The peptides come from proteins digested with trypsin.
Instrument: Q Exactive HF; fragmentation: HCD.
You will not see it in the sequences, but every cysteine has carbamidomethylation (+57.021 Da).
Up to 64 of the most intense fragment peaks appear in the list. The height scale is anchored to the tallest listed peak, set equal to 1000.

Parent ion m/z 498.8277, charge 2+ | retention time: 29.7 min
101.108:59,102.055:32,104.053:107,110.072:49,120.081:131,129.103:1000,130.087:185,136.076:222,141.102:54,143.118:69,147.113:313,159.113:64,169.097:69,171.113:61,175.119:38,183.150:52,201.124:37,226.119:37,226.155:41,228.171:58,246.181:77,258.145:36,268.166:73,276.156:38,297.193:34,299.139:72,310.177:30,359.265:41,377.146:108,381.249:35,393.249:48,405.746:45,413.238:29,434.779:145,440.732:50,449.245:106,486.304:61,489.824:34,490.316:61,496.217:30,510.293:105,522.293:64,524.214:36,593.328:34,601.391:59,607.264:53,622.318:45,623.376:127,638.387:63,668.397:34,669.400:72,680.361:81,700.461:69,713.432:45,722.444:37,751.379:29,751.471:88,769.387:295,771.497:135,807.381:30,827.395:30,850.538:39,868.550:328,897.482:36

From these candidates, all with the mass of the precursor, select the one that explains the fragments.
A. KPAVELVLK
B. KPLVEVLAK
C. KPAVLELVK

KPAVLELVK, choice C.

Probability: 0.99
Fragment assignments: a1 at 101.108, imm E at 102.055, y1-H2O at 129.103, y1-NH3 at 130.087, y1 at 147.113, b2 at 226.155, y2 at 246.181, int(PAV) at 268.166, b3 at 297.193, y3 at 359.265, int(PAVL) at 381.249, int(AVLE) at 413.238, y8^2 at 434.779, precursor-H2O^2 at 489.824, precursor-NH3^2 at 490.316, int(PAVLE) at 510.293, y5 at 601.391, int(PAVLEL) at 623.376, b6 at 638.387, y6 at 700.461, b7 at 751.471, y7 at 771.497, b8 at 850.538, y8 at 868.550
Probably co-isolated: VKFNDFVK/2 at m/z 498.78, with b2 at 228.171, y3 at 393.249, y5 at 622.318, b6 at 751.379, y6 at 769.387, y7 at 897.482